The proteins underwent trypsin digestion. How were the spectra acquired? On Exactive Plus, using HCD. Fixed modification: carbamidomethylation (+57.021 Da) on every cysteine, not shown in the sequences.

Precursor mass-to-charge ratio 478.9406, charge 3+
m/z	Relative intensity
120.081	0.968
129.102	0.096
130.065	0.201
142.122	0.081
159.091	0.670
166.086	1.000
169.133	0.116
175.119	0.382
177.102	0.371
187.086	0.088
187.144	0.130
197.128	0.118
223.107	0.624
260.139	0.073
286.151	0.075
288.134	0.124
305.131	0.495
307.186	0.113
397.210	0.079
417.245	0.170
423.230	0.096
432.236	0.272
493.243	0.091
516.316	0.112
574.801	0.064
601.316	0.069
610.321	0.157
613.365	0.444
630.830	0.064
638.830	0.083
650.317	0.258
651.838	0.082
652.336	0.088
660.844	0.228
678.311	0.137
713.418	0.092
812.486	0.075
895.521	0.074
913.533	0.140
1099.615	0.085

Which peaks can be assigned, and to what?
{"y1": 166.086, "F immonium": 120.081, "W immonium": 159.091, "y2": 223.107, "b8": 913.533, "int TW": 288.134, "b2(2+)": 129.102, "b6": 713.418, "b9": 1099.615, "b7": 812.486, "b8-18": 895.521, "int TW-28": 260.139}

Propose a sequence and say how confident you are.
KKLDEVVTWIGF
Match confidence: fairly confident, 90%

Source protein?
Nitroreductase (Moth_1834, Q2RHF5), residues 179 to 190 (not unique: other genes encoding it, 1).